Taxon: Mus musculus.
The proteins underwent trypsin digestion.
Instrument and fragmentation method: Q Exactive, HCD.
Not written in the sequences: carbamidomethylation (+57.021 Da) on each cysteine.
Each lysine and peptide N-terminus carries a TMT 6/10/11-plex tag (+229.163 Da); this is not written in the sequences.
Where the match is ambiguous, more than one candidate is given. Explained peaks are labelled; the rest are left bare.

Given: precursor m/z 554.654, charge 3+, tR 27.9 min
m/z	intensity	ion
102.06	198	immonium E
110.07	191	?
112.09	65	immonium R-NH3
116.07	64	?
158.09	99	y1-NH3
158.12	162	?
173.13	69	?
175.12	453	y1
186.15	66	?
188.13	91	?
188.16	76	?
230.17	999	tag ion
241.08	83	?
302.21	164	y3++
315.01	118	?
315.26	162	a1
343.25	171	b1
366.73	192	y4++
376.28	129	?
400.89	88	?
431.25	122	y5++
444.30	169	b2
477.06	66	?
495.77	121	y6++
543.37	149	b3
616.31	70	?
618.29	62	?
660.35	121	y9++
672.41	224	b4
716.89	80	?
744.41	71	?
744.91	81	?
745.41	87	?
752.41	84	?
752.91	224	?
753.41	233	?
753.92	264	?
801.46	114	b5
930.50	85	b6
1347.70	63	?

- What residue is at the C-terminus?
  Residue: arginine (R).

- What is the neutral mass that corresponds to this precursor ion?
  1660.940 Da, i.e. (m/z − 1.00728) × 3.

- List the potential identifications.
  LTVEEEEAKR, firm, 99%

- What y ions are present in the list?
  y1, y3, y4, y5, y6 and y9.

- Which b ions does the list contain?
  b1, b2, b3, b4, b5 and b6.